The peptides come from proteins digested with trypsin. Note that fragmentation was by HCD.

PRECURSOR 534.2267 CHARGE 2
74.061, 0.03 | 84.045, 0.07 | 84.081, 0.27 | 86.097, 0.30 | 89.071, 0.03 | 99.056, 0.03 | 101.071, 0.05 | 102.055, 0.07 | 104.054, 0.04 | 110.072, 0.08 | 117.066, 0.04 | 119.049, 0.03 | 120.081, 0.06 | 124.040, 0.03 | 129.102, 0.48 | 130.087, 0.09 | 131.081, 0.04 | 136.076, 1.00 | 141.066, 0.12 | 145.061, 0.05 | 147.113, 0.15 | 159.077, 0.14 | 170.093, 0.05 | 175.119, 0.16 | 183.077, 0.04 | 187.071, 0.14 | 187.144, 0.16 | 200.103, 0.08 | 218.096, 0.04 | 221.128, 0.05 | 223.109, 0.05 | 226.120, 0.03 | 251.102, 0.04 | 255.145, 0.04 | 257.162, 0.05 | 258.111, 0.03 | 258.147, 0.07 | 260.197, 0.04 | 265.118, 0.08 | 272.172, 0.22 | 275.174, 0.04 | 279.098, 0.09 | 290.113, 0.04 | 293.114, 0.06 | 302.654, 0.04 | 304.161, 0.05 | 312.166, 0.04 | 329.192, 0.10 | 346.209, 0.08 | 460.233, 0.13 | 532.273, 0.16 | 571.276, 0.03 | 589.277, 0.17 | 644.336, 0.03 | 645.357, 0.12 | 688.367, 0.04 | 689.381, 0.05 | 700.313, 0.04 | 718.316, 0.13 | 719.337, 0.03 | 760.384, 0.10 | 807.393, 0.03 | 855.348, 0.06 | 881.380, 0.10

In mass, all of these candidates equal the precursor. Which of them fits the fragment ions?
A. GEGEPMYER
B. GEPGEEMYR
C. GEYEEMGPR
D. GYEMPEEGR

Choice C (GEYEEMGPR). Per candidate, the matched b and y ions number 4 for A, 3 for B, 8 for C and 2 for D.

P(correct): 99%
Ions assigned: Imm-E-H2O at 84.045, Imm-E at 102.055, Imm-M at 104.054, Imm-Y at 136.076, a2 at 159.077, y1 at 175.119, b2 at 187.071, y2-NH3 at 255.145, y2 at 272.172, y3-NH3 at 312.166, y3 at 329.192, y4 at 460.233, y5 at 589.277, y6-H2O at 700.313, y6 at 718.316, y7 at 881.380
Probable co-eluting peptide: GSYDLGEAQK/2 at m/z 534.25, with b2 at 145.061, y1 at 147.113, y3 at 346.209, y5 at 532.273, y6 at 645.357, y7 at 760.384